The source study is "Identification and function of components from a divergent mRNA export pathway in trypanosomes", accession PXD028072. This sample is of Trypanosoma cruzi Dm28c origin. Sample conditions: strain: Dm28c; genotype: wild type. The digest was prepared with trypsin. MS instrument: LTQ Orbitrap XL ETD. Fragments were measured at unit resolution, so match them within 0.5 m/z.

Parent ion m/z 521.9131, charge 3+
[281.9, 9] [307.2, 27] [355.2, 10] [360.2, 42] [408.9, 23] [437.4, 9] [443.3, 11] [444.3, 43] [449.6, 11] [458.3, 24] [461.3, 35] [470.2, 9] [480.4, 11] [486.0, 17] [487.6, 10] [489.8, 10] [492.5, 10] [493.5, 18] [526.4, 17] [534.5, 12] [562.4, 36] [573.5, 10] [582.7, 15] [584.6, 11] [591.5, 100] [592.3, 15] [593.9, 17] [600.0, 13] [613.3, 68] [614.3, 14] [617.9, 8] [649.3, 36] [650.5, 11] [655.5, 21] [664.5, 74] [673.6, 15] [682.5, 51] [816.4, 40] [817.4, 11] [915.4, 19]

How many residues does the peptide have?
14 amino acid residues.

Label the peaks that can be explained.
682.5 = y12++ | 444.3 = y4-NH3+ | 360.2 = y3+ | 816.4 = b7+ | 649.3 = y6+ | 562.4 = y5+ | 461.3 = y4+ | 458.3 = b8++ | 408.9 = b7++ | 915.4 = b8+ | 593.9 = b11-H2O++ | 650.5 = y6+ M+1 | 817.4 = b7+ M+1 | 443.3 = y4-H2O+ | 281.9 = y5++ | 617.9 = y11++

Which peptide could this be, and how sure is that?
* AEEENKDVSTTANR [99%]

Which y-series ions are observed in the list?
y3, y4, y5, y6, y11 and y12.

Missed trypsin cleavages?
1, after K6.

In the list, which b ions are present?
b7 and b8.